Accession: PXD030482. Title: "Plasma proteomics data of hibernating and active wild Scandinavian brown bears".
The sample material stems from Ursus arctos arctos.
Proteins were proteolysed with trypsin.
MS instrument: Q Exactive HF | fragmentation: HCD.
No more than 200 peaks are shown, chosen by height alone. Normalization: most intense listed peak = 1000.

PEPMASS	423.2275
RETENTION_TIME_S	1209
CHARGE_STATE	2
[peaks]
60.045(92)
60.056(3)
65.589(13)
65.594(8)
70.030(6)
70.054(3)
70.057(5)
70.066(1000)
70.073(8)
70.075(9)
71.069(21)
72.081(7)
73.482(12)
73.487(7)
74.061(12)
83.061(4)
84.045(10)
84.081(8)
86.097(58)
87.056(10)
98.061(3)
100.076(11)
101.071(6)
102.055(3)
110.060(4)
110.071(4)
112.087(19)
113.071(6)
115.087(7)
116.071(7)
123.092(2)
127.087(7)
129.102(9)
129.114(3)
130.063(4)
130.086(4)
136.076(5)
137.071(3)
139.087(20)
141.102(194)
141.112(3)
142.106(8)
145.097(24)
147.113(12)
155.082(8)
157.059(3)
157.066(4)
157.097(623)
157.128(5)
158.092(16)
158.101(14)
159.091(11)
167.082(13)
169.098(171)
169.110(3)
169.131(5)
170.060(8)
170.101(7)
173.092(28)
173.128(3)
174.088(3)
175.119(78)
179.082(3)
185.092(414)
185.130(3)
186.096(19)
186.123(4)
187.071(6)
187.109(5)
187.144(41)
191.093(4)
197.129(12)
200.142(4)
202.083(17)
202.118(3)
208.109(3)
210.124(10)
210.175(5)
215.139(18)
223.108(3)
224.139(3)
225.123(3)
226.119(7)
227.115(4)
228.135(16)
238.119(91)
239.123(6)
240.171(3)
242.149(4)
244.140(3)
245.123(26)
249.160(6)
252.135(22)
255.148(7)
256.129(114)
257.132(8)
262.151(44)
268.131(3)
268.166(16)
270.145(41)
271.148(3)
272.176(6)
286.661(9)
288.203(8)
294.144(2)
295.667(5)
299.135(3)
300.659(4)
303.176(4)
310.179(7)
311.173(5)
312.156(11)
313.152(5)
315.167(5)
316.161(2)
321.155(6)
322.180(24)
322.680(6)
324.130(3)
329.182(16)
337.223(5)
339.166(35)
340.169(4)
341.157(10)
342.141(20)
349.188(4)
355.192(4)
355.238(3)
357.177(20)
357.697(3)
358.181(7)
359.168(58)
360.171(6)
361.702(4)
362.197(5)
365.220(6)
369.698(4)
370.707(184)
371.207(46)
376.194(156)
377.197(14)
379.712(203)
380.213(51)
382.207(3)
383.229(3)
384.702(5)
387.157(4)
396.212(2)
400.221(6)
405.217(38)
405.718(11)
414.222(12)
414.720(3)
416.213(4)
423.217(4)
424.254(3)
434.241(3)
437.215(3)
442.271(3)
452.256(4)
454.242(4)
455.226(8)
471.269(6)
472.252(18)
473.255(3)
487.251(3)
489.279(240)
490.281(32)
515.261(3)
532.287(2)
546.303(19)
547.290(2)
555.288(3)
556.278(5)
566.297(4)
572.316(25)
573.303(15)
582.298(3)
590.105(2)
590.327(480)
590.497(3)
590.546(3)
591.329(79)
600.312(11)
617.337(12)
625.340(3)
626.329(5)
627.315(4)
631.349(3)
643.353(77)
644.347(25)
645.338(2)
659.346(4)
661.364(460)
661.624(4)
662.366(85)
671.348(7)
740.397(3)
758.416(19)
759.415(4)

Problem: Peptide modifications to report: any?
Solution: None to report.

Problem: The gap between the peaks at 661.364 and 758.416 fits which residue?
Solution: The peaks are 97.052 apart, matching proline (P) with residue mass 97.053.

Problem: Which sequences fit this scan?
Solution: SPATNTVR, probability 0.99

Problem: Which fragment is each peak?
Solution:
ion	m/z
a1	60.045
immonium P	70.066
immonium P isotope	71.069
immonium V	72.081
immonium T	74.061
immonium N	87.056
immonium R-NH3	112.087
immonium R	129.114
int. PA-CO	141.102
int. PA-CO isotope	142.106
int. AT-CO	145.097
int. AT-H2O	155.082
a2	157.097
y1-NH3	158.092
a2 isotope	158.101
b2-H2O	167.082
int. PA	169.098
int. AT	173.092
y1	175.119
b2	185.092
b2 isotope	186.096
a3	228.135
b3-H2O	238.119
b3-H2O isotope	239.123
int. PAT-H2O	252.135
b3	256.129
b3 isotope	257.132
int. PAT	270.145
int. PAT isotope	271.148
y5-H2O²⁺	286.661
y5²⁺	295.667
int. NTV	315.167
y6-H2O²⁺	322.180
y6-H2O²⁺ isotope	322.680
a4	329.182
b4-H2O	339.166
b4-H2O isotope	340.169
b4	357.177
b4 isotope	358.181
y7-H2O²⁺	370.707
y7-H2O²⁺ isotope	371.207
y7²⁺	379.712
y7²⁺ isotope	380.213
precursor-H2O²⁺	414.222
precursor-H2O²⁺ isotope	414.720
int. TNTV	416.213
y4-H2O	471.269
y4-NH3	472.252
y4-NH3 isotope	473.255
y4	489.279
y4 isotope	490.281
y5-H2O	572.316
y5-NH3	573.303
y5	590.327
y5 isotope	591.329
y6-H2O	643.353
y6	661.364
y6 isotope	662.366
y7	758.416
y7 isotope	759.415

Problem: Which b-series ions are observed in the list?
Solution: b2, b3 and b4.

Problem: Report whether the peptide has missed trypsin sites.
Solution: No.

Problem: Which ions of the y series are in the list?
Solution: y1, y4, y5, y6 and y7.